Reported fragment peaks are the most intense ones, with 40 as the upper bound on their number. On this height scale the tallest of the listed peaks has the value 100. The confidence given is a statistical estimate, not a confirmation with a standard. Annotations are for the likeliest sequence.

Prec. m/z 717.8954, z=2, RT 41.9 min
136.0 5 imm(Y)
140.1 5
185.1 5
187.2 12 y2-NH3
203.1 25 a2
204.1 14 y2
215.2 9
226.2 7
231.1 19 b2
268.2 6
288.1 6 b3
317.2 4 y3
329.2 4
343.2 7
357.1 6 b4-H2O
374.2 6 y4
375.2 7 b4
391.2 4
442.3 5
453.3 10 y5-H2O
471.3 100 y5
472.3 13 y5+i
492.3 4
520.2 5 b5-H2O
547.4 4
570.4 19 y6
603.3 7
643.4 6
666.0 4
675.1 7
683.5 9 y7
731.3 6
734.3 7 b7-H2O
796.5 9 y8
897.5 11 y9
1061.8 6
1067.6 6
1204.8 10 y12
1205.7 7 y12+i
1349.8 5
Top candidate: TEGSYTLLVPGIGK
Confidence: 99%
Modifications: none | Precursor error: -0.2 ppm | Cleavages seen: 11 of 13 | Species: Ruminiclostridium cellulolyticum | Precursor neutral mass: 1433.776 Da | Order not shown by the fragments: T1-E2, G13-K14

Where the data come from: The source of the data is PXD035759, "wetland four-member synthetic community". The sample: organism: Ruminiclostridium cellulolyticum + Desulfovibrio vulgaris + Methanospirillum hungatei + Methanosaeta concilii; strain: H10 + Hildenborough + JF-1 + GP6; material: cells (quad-culture cell pellet); medium: modified VM medium with 10 g/L cellulose. Enzyme: trypsin. MS2 spectra: HCD, acquired on LTQ Orbitrap Elite. The fragment scans are low resolution (about ±0.5 m/z).